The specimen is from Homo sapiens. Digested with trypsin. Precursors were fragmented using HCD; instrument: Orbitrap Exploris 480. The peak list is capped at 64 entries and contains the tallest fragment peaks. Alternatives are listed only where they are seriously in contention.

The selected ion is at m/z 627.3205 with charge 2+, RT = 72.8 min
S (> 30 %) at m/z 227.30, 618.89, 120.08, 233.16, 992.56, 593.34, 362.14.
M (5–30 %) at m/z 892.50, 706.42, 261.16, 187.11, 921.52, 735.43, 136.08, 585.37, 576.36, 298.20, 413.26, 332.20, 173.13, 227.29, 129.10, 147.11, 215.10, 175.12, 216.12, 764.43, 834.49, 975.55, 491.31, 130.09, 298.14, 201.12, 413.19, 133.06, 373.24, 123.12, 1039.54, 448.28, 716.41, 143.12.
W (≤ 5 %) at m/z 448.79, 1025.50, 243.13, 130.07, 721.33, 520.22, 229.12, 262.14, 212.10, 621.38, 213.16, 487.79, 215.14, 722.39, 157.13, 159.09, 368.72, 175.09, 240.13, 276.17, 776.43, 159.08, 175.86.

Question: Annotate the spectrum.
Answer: 175.12 -> y1, 276.17 -> y2, 593.34 -> y5, 706.42 -> y6, 892.50 -> y7, 1039.54 -> y8, 215.10 -> b2, 362.14 -> b3, 975.55 -> y8-CH4SO, 298.14 -> b3-CH4SO, 187.11 -> a2, 120.08 -> imm. F, 159.09 -> imm. W

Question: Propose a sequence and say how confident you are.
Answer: DVM[Oxidation]WIGFLTR
Confidence: firm
Not ruled out: n/a

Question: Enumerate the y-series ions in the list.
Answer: y1, y2, y5, y6, y7 and y8.

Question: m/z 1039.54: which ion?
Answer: Assignment for m/z 1039.54: y8, i.e. the last 8 residues (MWIGFLTR), charge 1+.

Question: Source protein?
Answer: Acid ceramidase (ASAH1, Q13510), residues 245 to 254.